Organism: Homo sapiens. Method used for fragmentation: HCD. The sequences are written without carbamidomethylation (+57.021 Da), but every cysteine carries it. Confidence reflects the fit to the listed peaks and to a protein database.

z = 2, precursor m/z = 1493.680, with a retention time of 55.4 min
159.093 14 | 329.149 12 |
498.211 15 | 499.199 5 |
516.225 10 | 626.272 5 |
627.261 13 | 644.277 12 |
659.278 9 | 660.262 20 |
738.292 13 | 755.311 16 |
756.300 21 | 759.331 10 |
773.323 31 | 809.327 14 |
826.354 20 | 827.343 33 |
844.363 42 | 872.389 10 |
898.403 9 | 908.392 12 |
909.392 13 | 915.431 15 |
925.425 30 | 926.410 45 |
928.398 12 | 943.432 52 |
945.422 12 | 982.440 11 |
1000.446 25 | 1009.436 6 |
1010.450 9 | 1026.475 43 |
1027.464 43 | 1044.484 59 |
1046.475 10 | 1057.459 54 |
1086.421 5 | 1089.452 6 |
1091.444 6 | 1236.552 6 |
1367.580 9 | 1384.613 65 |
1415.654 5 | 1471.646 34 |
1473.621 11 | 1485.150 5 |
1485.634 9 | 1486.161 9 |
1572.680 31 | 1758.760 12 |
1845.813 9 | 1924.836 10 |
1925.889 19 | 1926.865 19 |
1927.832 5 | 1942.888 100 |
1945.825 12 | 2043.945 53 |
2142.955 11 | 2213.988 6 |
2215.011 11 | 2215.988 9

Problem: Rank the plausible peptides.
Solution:
* ANGSWQEAVTPSSVTSPTEGPGSVHSDTSN 99%

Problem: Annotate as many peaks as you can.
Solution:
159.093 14 Imm-W | 329.149 12 QEA internal |
498.211 15 b_5-18 | 499.199 5 b_5-17 |
516.225 10 b_5 | 626.272 5 b_6-18 |
627.261 13 b_6-17 | 644.277 12 b_6 |
659.278 9 n/a | 660.262 20 y_6 |
738.292 13 n/a | 755.311 16 b_7-18 |
756.300 21 b_7-17 | 759.331 10 y_7 |
773.323 31 b_7 | 809.327 14 n/a |
826.354 20 b_8-18 | 827.343 33 b_8-17 |
844.363 42 b_8 | 872.389 10 n/a |
898.403 9 n/a | 908.392 12 n/a |
909.392 13 n/a | 915.431 15 a_9 |
925.425 30 b_9-18 | 926.410 45 b_9-17 |
928.398 12 n/a | 943.432 52 b_9 |
945.422 12 n/a | 982.440 11 y_10-18 |
1000.446 25 y_10 | 1009.436 6 n/a |
1010.450 9 n/a | 1026.475 43 b_10-18 |
1027.464 43 b_10-17 | 1044.484 59 b_10 |
1046.475 10 n/a | 1057.459 54 y_11 |
1086.421 5 n/a | 1089.452 6 n/a |
1091.444 6 n/a | 1236.552 6 n/a |
1367.580 9 y_14-17 | 1384.613 65 y_14 |
1415.654 5 n/a | 1471.646 34 y_15 |
1473.621 11 n/a | 1485.150 5 p-17(2+) |
1485.634 9 n/a | 1486.161 9 n/a |
1572.680 31 y_16 | 1758.760 12 y_18 |
1845.813 9 y_19 | 1924.836 10 y_20-18 |
1925.889 19 n/a | 1926.865 19 n/a |
1927.832 5 n/a | 1942.888 100 y_20 |
1945.825 12 n/a | 2043.945 53 y_21 |
2142.955 11 y_22 | 2213.988 6 y_23 |
2215.011 11 n/a | 2215.988 9 n/a